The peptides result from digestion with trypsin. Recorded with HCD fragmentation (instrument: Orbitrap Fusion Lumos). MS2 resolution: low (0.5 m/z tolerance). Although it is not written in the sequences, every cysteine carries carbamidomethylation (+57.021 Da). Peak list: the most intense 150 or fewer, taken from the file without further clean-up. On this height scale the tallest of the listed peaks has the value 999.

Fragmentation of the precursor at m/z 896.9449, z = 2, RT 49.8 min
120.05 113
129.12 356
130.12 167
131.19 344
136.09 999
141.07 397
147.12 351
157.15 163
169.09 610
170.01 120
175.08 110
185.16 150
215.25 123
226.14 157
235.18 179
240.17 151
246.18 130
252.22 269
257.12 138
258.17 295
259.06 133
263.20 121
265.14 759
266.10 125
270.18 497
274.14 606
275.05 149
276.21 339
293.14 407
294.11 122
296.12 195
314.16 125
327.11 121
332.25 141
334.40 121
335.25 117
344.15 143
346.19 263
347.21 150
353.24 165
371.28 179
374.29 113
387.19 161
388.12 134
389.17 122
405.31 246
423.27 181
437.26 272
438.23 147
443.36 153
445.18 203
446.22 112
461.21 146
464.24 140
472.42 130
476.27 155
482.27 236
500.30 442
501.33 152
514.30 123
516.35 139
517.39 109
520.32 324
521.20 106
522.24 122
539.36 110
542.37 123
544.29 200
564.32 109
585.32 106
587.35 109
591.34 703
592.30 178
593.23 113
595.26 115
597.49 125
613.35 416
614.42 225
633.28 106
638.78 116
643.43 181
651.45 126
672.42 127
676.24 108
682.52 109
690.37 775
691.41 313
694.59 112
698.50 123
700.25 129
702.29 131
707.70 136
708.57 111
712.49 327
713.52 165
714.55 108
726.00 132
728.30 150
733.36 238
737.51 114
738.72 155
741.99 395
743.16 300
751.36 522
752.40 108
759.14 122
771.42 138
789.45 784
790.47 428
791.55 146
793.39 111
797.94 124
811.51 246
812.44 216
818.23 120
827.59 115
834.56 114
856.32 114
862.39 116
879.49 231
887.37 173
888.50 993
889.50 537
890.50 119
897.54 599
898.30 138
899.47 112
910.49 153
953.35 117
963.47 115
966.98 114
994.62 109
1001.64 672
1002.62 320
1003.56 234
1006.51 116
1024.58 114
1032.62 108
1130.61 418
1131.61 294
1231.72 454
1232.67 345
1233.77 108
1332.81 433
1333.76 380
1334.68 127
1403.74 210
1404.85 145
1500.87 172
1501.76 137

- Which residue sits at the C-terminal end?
  K, lysine.

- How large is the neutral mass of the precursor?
  1791.875 Da = 2 × (m/z − 1.00728).

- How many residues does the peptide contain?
  Number of residues: 16.

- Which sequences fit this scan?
  YEPATTEIVVVADEEK (confident, 99%)

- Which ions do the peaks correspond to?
  y1: 147.12
y2: 276.21
y3: 405.31
y4: 520.32
y5: 591.34
y6: 690.37
y7: 789.45
y8: 888.50
y9: 1001.64
y10: 1130.61
y11: 1231.72
y12: 1332.81
y13: 1403.74
y14: 1500.87
b2: 293.14
b4: 461.21
y1-H2O: 129.12
y2-H2O: 258.17
y3-H2O: 387.19
y7-H2O: 771.42
b5-H2O: 544.29
a2: 265.14
y4 M+1: 521.20
y5 M+1: 592.30
y6 M+1: 691.41
y7 M+1: 790.47
y8 M+1: 889.50
y9 M+1: 1002.62
y10 M+1: 1131.61
y11 M+1: 1232.67
y12 M+1: 1333.76
y13 M+1: 1404.85
y14 M+1: 1501.76

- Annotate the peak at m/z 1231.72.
  You are looking at y11 at m/z 1231.72, which corresponds to the last 11 residues (TEIVVVADEEK), charge 1+.

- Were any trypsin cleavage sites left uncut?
  Zero.

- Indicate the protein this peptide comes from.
  FERM domain-containing protein (A0A913WV74), residues 362 to 377; the same sequence is also encoded elsewhere (other genes: 1).

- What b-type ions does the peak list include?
  b2 and b4.